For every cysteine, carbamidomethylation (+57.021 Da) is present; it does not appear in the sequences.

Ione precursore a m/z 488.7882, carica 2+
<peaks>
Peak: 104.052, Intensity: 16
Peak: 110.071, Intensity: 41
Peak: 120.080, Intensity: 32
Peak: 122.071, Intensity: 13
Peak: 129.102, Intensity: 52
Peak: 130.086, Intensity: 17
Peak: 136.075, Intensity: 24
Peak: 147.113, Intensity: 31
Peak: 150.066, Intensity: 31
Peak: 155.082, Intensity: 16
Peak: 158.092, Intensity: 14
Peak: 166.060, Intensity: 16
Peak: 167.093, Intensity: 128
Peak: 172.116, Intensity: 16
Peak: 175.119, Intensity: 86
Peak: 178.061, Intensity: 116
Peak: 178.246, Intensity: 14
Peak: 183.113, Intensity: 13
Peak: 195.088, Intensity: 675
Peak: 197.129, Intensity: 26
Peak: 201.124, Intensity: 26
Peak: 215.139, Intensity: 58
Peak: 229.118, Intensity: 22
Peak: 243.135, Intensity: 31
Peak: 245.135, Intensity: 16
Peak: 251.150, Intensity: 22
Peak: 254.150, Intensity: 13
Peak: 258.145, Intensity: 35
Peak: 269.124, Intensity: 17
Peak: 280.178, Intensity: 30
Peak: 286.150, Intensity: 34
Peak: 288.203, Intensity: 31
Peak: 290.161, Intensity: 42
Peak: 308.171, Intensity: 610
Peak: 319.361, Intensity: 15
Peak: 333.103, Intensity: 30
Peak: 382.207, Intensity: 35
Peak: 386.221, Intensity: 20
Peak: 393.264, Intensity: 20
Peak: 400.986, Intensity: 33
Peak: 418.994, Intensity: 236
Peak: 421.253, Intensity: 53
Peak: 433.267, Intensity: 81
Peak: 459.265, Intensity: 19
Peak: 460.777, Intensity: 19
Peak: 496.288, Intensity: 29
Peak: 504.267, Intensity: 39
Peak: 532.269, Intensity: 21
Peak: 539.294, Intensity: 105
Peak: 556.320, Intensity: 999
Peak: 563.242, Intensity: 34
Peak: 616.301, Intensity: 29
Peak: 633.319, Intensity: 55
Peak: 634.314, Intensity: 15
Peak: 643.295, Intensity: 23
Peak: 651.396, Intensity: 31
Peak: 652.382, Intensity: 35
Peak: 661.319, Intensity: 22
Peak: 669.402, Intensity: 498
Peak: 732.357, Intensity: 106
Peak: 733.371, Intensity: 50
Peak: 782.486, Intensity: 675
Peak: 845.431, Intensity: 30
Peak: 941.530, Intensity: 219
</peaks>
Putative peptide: GHLLPGVQR 99%
PTMs: none | Error: +0.5 ppm | Cleavages seen: 5 of 8 | Residues whose order the peaks leave open: G1-H2, G6-Q8
Assigned peaks:
- 110.071: immonium H
- 155.082: int PG
- 158.092: y1-NH3
- 167.093: a2
- 175.119: y1
- 195.088: b2
- 251.150: int HL
- 254.150: int PGV
- 280.178: a3
- 286.150: y2-NH3
- 290.161: b3-H2O
- 308.171: b3
- 382.207: int PGVQ
- 421.253: b4
- 459.265: y4
- 539.294: y5-NH3
- 556.320: y5
- 652.382: y6-NH3
- 669.402: y6
- 782.486: y7

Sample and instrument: Sample details: organism: Lepyronia quadrangularis; material: spermatostyles (pooled from several males); extract: SDS-PAGE gel slice, in-gel tryptic digest; fraction: gel slice 4. The protein sample was treated with trypsin for digestion. The experiment used Orbitrap Fusion Lumos as its mass spectrometer.